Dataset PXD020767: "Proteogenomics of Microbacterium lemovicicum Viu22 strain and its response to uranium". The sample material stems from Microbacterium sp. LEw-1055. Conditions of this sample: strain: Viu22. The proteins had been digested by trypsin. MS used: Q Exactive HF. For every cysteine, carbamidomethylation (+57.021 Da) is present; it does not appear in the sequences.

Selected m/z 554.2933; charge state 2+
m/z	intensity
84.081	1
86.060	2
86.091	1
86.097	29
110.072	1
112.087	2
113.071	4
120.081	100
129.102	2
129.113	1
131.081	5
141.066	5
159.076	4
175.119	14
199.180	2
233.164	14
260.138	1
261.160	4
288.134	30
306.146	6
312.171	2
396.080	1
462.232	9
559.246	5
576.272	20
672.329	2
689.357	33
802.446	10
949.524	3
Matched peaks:
- 86.097: L/I immonium
- 112.087: R-NH3 immonium
- 120.081: F immonium
- 129.113: R immonium
- 131.081: a2
- 141.066: b2-H2O
- 159.076: b2
- 175.119: y1
- 233.164: int. FI-CO
- 261.160: int. FI
- 288.134: b3-H2O
- 306.146: b3
- 462.232: y4
- 559.246: y5-NH3
- 576.272: y5
- 672.329: y6-NH3
- 689.357: y6
- 802.446: y7
- 949.524: y8
Peptide matches:
1) GTFIINGTER [99%]
Modified residues: none | Molecular formula: C48H78N14O16 | Calculated mass: 1106.5720 Da | Precursor mass error: +0.0 ppm | Explained intensity: 95% | Bonds covered: 6 of 9 | From protein: DNA-directed RNA polymerase subunit beta (rpoB, A0A2T7WJE0) | Observed mass: 1106.572 Da | Residues the ladder does not order: G1-T2, G7-E9